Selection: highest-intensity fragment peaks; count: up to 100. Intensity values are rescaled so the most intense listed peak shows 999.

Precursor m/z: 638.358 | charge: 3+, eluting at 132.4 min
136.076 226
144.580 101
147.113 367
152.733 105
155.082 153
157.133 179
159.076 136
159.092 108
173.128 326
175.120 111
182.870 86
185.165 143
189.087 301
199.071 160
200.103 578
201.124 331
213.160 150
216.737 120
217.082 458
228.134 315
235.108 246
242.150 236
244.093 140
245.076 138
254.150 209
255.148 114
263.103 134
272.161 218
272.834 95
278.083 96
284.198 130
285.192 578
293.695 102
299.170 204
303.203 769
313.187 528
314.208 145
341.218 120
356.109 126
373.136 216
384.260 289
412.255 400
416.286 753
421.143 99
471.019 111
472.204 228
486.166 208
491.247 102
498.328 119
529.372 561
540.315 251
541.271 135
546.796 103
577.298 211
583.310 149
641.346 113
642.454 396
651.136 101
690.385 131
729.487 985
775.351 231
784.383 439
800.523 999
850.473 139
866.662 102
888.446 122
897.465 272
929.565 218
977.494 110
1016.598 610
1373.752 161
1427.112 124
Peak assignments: y1 = 147.113, y3 = 303.203, y4 = 416.286, y5 = 529.372, y6 = 642.454, y7 = 729.487, y8 = 800.523, y9 = 929.565, y10 = 1016.598, y13 = 1373.752, b3 = 200.103, b4 = 313.187, b5 = 412.255, b6 = 540.315, b8 = 784.383, b9 = 897.465, y3-H2O = 285.192, a5 = 384.260, int AS = 159.076, int IS-CO = 173.128, int IV-CO = 185.165, int SE-CO = 189.087, int SE-H2O = 199.071, int IS = 201.124, int IV = 213.160, int SE = 217.082, int VQ = 228.134, int GAI = 242.150, int ED = 245.076, int ASL-H2O = 254.150, int ASL = 272.161, int AIV = 284.198, int SLI = 314.208, int IVQ = 341.218, int QED = 373.136, int VQED = 472.204
Proposed sequence: AGAIVQEDISEASLIIGVK
Chance of being right: 99%
Mods: none
Chemical formula: C84H145N21O29
Theoretical neutral mass: 1912.0517 Da
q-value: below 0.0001
Source protein: Alpha-aminoadipic semialdehyde synthase, mitochondrial (aass, A0A8C4F600)
Residues: 117-135
Neutral mass: 1912.052 Da

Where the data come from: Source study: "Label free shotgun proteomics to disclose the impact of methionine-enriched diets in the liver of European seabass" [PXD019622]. The sample material stems from Dicentrarchus labrax. Conditions of this sample: material: liver; time: 85 days of feeding. Enzyme used for proteolysis: trypsin. Instrument for these spectra: Q Exactive.